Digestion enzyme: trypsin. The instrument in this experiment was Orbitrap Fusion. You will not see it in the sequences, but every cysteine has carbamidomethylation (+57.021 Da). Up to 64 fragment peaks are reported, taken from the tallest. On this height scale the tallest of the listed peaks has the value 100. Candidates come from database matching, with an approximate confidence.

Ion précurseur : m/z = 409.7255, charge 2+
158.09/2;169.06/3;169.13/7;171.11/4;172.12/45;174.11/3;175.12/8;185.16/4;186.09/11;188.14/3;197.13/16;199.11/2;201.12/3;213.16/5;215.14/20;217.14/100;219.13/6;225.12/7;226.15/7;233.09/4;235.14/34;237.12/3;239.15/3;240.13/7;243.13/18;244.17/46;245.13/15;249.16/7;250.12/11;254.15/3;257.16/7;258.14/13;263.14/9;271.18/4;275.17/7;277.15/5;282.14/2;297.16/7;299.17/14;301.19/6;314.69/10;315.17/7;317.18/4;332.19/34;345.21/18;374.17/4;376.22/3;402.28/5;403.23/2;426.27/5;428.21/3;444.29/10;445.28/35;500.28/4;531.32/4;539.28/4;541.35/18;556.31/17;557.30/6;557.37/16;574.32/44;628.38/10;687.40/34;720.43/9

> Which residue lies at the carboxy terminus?
K, lysine.

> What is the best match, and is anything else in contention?
MLELGQK
Certainty: confident, 99%

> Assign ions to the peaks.
  158.09 GQ-CO internal
  171.11 LG internal
  186.09 GQ internal
  215.14 LE-CO internal
  217.14 a2
  225.12 LE-H2O internal
  243.13 LE internal
  245.13 b2
  257.16 y2-H2O
  258.14 y2-NH3
  275.17 y2
  299.17 LGQ internal
  315.17 y3-NH3
  332.19 y3
  374.17 b3
  428.21 ELGQ internal
  445.28 y4
  556.31 y5-H2O
  574.32 y5
  687.40 y6
Another precursor seems to contribute: VYIVTPK, 2+, precursor 410.25. Ions: y2 244.17, b2 263.14, y3 345.21, b3 376.22, y5 557.37, y6 720.43